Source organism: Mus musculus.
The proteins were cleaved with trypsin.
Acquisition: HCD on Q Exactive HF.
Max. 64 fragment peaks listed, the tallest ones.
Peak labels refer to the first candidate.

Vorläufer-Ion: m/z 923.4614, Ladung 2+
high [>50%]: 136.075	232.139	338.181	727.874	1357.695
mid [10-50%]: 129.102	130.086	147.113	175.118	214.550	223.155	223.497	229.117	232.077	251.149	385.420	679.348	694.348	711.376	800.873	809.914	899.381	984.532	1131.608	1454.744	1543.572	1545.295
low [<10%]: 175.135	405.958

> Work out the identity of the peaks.
129.102: y(1)-H2O; 130.086: y(1)-NH3; 136.075: imm. Y; 147.113: y(1); 229.117: b(2); 679.348: y(11) 2+; 727.874: y(12) 2+; 800.873: b(13) 2+; 984.532: y(8); 1131.608: y(9); 1357.695: y(11); 1454.744: y(12)

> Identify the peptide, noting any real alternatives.
IDYPPEFHQRPGYVK [99%]

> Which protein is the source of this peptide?
YTH domain-containing protein 1 (Ythdc1, E9Q5K9), residues 552 to 566.